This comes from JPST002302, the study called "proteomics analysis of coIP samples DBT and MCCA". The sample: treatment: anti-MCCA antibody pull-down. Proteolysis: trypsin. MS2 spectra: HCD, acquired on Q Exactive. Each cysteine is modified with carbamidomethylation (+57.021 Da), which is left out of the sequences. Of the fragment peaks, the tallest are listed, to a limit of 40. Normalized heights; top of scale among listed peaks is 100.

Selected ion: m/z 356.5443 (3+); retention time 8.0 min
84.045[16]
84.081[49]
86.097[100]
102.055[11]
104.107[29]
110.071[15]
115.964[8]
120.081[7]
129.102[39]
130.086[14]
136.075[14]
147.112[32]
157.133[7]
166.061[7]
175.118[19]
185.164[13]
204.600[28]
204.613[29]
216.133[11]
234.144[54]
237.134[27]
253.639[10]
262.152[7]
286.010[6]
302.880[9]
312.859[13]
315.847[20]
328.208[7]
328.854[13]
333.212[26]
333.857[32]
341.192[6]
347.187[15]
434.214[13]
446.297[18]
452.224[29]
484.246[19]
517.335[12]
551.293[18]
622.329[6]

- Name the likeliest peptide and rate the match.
  VHSQVAIVSK, 0.99

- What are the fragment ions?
  84.05 (imm Q-NH3) | 84.08 (imm K-NH3) | 86.10 (imm L/I) | 110.07 (imm H) | 129.10 (y1-H2O) | 130.09 (y1-NH3) | 147.11 (y1) | 216.13 (y2-H2O) | 234.14 (y2) | 237.13 (b2) | 333.21 (y3) | 434.21 (b4-H2O) | 446.30 (y4) | 452.22 (b4) | 517.34 (y5) | 551.29 (b5) | 622.33 (b6)

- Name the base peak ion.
  The annotation at m/z 86.097 is imm L/I, which stands for the immonium ion of leucine or isoleucine.

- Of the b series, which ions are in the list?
  b2, b4, b5 and b6.

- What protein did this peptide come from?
  ENH isoform 1e (Pdlim5, D9J302), residues 222 to 231.

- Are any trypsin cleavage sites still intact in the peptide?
  None present.